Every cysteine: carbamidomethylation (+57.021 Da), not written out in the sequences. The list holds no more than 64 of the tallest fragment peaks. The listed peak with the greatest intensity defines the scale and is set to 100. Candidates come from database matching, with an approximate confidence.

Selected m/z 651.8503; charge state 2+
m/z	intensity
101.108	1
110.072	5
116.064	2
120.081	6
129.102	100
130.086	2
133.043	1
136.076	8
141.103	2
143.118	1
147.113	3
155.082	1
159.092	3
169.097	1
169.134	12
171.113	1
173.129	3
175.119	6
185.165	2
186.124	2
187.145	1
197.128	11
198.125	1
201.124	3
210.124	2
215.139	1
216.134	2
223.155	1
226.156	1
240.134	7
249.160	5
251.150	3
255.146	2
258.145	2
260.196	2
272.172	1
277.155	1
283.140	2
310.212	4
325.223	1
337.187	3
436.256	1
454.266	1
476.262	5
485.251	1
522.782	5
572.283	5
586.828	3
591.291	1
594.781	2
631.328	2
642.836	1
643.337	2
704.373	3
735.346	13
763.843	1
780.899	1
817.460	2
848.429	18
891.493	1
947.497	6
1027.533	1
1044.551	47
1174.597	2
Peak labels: 175.119 [y(1) +R]; 272.172 [y(2) +P]; 476.262 [y(4) +GF]; 591.291 [y(5) +D]; 704.373 [y(6) +L]; 817.460 [y(7) +L]; 1174.597 [y(10) +GNW]; 186.124 [b(2) +KG]; 255.146 [y(2)-NH3]; 169.097 [b(2)-NH3]; 283.140 [b(3)-NH3]; 101.108 [a(1)]; 643.337 [precursor-NH3²⁺]; 120.081 [Imm-F]; 159.092 [Imm-W]
Peptide candidates: {"KGNWLLDGFPR": 0.90}
Modifications: none | Elemental formula: C61H91N17O15 | Share of listed intensity explained: 11% | Bond coverage: 8 of 10 | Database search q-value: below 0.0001 | Order taken from the database: N3-W4, G8-F9

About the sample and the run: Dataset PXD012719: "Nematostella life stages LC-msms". The origin of the sample is Nematostella vectensis. The digestion used trypsin. Which instrument and fragmentation? Q Exactive and HCD.